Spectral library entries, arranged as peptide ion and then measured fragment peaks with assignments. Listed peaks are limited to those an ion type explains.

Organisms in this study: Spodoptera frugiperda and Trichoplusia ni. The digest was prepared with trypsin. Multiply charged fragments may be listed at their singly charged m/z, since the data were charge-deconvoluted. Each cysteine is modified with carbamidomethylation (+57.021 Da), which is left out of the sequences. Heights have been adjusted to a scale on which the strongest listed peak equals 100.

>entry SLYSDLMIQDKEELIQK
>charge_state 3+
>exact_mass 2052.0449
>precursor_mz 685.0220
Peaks
129.103  4 [y1-H2O]
130.087  3 [y1-NH3]
136.076  42 [imm Y]
147.113  6 [y1]
173.129  100 [a2]
201.124  23 [b2]
217.137  3 [LM-CO internal]
223.108  4 [YS-CO internal]
229.119  3 [DL internal]
242.150  3 [IQ internal]
245.132  3 [LM internal]
251.103  4 [YS internal]
257.161  8 [y2-H2O]
258.145  13 [y2-NH3]
275.172  13 [y2]
316.151  12 [SDL internal]
348.119  5 [YSD-H2O internal]
360.159  3 [DLM internal]
364.187  3 [b3]
366.130  16 [YSD internal]
388.256  7 [y3]
447.192  9 [SDLM internal]
451.220  7 [b4]
479.215  7 [LYSD internal]
501.342  5 [y4]
630.384  4 [y5]
759.429  6 [y6]
887.524  10 [y7]
1002.548  17 [y8]
1112.595  3 [y9-H2O]
1113.582  16 [y9-NH3]
1130.606  29 [y9]
1226.668  2 [y10-NH3]
1243.692  39 [y10]
1374.733  29 [y11]
1487.818  18 [y12]
1602.843  19 [y13]
1689.875  50 [y14]
1834.927  9 [y15-H2O]
1852.939  66 [y15]
P(correct): 0.99

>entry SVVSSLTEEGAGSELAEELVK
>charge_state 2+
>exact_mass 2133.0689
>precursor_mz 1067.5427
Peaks
129.102  4 [y1-H2O]
130.087  6 [y1-NH3]
147.113  7 [y1]
159.112  33 [a2]
187.108  68 [b2]
201.123  7 [SL internal]
215.140  7 [LT internal]
243.135  8 [EL internal]
246.179  8 [y2]
286.177  33 [b3]
359.267  13 [y3]
373.211  11 [b4]
488.310  13 [y4]
617.350  22 [y5]
688.390  11 [y6]
801.467  20 [y7]
930.524  11 [y8]
1017.552  11 [y9]
1074.575  57 [y10]
1145.604  32 [y11]
1202.630  100 [y12]
1313.650  10 [y13-H2O]
1331.662  65 [y13]
1443.714  8 [y14-NH3]
1460.713  30 [y14]
1561.760  78 [y15]
1674.872  18 [y16]
1761.870  10 [y17]
1848.891  10 [y18]
P(correct): 0.99